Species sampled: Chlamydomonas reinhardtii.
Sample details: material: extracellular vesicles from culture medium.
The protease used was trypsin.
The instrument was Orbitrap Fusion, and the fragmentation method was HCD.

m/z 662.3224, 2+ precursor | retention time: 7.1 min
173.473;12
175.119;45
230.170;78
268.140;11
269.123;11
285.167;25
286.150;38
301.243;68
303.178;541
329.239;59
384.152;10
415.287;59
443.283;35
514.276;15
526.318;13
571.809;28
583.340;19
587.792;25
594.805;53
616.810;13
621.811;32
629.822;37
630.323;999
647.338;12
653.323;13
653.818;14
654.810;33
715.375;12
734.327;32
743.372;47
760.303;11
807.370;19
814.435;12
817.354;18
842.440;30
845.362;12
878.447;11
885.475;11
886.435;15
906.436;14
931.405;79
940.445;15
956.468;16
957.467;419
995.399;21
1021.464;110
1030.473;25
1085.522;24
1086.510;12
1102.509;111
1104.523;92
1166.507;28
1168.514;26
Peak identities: 175.119 = y1+ +R, 303.178 = y2+ +Q, 734.327 = y6+, 995.399 = y8+ +NM[Oxidation], 329.239 = b1+ +[TMT6plex]-V, 443.283 = b2+ +N, 647.338 = b4+ +M[Oxidation]G, 807.370 = b5+ +C[Carbamidomethyl], 906.436 = b6+ +V, 1021.464 = b7+ +D, 285.167 = y2-H2O+, 286.150 = y2-NH3+, 931.405 = y8-CH4SO+, 526.318 = b3-CH4SO+, 583.340 = b4-CH4SO+, 743.372 = b5-CH4SO+, 842.440 = b6-CH4SO+, 957.467 = b7-CH4SO+, 1085.522 = b8-CH4SO+, 301.243 = a1+, 415.287 = a2+, 878.447 = a6+, 630.323 = p-CH4SO++, 653.323 = p-H2O++, 230.170 = tag ion
Best match: [TMT6plex]-VNM[Oxidation]GC[Carbamidomethyl]VDQR, 0.99
Modified residues: a TMT 6/10/11-plex tag on the N-terminus, oxidation on M3 and carbamidomethylation on C5
Molecular formula: C49[13C]4H91N16[15N]O18S2
Theoretical neutral mass: 1322.6274 Da
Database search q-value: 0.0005
Taxon: Chlamydomonas reinhardtii
Measured neutral mass: 1322.630 Da
Stretches of unproven order: none